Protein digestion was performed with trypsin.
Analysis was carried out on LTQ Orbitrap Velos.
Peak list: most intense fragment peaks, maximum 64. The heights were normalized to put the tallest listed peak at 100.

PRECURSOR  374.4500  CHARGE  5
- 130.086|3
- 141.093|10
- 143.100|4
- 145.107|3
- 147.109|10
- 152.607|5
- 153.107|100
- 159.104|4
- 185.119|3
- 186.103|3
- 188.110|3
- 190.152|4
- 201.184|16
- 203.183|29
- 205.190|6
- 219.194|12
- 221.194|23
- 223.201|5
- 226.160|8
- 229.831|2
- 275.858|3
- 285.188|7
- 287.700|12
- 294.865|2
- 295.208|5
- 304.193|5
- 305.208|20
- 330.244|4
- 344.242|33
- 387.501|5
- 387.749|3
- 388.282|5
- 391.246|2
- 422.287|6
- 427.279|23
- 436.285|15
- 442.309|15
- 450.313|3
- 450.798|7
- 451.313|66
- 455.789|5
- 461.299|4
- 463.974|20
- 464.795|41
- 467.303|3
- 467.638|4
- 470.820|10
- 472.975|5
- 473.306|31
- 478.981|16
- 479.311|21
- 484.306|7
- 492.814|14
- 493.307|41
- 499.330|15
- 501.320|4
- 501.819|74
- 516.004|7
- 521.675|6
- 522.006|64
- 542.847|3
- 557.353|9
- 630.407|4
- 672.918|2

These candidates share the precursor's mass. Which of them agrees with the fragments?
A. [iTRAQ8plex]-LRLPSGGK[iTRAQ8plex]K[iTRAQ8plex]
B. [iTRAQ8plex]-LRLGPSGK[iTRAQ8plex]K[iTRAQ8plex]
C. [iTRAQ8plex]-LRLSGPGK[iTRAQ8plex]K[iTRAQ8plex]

Best fit: A
b and y ions matched: 14 for A, 11 for B and 11 for C.

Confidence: confident, 99%
Labelled peaks: 451.31 y1; 464.80 b6²⁺; 493.31 b7²⁺; 344.24 b3²⁺; 473.31 b8³⁺; 427.28 b5-H2O²⁺; 305.21 intact tag; 442.31 y2²⁺; 499.33 y4²⁺; 436.29 b5²⁺; 287.70 b2²⁺; 470.82 y3²⁺; 226.16 y1²⁺; 484.31 y8³⁺; 295.21 y2³⁺; 455.79 b6-H2O²⁺; 542.85 y5²⁺